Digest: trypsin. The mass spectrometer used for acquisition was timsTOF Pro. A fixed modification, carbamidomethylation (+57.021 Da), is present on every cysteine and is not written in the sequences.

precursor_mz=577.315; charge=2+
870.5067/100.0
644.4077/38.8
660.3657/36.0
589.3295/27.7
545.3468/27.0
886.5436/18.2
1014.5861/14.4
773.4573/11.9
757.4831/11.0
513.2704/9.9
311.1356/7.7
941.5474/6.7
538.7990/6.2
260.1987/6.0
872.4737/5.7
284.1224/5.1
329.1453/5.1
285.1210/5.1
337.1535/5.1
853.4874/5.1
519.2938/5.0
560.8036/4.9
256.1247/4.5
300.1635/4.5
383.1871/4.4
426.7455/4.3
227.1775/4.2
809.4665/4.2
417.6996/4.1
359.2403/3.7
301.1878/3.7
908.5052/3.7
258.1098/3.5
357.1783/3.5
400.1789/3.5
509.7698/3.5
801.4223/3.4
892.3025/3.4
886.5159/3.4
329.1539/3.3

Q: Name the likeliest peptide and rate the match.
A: DPAPLATEALR - 99%

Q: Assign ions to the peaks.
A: y3 +ALR 359.2403 | y5 +TE 589.3295 | y6 +A 660.3657 | y7 +L 773.4573 | y8 +P 870.5067 | y9 +A 941.5474 | b3 +DPA 284.1224 | y8-NH3 853.4874 | y8-H2O++ 426.7455 | a3 256.1247

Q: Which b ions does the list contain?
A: b3.

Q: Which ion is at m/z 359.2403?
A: The ion y3 accounts for m/z 359.2403: the last 3 residues (ALR), charge 1+.

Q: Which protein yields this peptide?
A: L-aspartate oxidase (nadB, Q9A4C3), residues 245 to 255.

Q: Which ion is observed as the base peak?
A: m/z 870.5067 is y8: the last 8 residues (PLATEALR), charge 1+.